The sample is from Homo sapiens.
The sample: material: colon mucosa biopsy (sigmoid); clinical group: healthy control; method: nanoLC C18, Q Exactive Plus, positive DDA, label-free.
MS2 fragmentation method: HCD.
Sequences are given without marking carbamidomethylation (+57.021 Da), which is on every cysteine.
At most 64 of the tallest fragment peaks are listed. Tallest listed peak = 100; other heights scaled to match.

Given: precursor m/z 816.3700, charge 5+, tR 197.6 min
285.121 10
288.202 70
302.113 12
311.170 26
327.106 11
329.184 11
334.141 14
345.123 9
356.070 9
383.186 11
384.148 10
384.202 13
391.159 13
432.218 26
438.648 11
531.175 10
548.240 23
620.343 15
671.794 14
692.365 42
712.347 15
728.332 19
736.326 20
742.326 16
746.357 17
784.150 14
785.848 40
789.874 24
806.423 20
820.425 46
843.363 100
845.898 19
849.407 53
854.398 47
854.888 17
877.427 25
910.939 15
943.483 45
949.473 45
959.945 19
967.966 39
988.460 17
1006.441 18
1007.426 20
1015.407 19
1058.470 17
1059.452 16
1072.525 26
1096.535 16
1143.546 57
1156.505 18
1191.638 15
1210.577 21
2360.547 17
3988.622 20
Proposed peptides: {"AQSTCHDKLDWLDDPCSLNIESANYAEHWCSLLK selected as M+1": "90%"}
PTMs: only the fixed ones; Monoisotopic mass: 4075.8139 Da; Matched intensity: 43%; Bond coverage: 17 of 33; Observed mass: 4076.814 Da (M+1 peak); Residues whose order the peaks leave open: A1-D10, P15-C16, A23-Y25, C30-K34
Fragment assignments: b14 2+ = 843.363, y9 = 1143.546, y14 2+ = 854.398, y7 = 943.483, b13 2+ = 785.848, y16 2+ = 967.966, y8 = 1072.525, y13 2+ = 789.874, y6 = 806.423, b17 2+ = 1015.407, b12 2+ = 728.332, b10 = 1156.505, y12 2+ = 746.357, y18 3+ = 712.347, y5 = 620.343, y15 2+ = 910.939, b11 2+ = 671.794, b6-H2O 2+ = 334.141, DW internal = 302.113, PCS internal = 345.123